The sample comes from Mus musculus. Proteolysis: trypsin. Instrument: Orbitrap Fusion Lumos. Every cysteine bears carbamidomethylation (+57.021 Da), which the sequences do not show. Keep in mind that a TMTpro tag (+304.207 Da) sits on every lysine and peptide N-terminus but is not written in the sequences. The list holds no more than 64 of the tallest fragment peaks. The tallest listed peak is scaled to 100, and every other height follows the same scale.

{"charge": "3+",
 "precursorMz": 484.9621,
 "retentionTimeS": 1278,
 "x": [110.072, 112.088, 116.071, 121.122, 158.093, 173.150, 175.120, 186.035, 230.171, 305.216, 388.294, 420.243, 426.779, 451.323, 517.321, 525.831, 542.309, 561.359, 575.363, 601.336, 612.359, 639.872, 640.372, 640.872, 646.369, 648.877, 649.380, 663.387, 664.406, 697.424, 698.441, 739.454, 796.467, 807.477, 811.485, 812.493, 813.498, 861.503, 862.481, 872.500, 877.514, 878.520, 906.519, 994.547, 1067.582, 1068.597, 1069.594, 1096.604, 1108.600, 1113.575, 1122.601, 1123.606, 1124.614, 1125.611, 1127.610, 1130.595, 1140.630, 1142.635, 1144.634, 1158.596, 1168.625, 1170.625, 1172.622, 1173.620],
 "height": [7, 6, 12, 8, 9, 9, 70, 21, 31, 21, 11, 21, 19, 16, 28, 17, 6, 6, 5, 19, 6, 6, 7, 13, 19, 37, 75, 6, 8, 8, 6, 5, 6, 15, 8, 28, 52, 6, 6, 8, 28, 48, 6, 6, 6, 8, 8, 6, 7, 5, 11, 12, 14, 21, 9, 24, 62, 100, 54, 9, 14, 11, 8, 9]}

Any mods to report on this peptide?
Modifications to report: none.

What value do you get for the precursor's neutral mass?
Taking the proton mass 1.00728 off the m/z and then multiplying by 3 gives 1451.864 Da.

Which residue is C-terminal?
R (arginine).

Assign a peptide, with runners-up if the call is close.
DKPTVER
ID confidence: 95%

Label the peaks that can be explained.
112.088 -> immonium R-NH3 | 158.093 -> y1-NH3 | 175.120 -> y1 | 305.216 -> whole tag | 420.243 -> b1 | 426.779 -> b2^2 | 517.321 -> y6^2 | 525.831 -> b4^2 | 575.363 -> b5^2 | 601.336 -> y5 | 639.872 -> b6^2 | 640.372 -> b6^2 iso1

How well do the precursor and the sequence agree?
m/z (calc) = 484.9604; error = +3.5 ppm.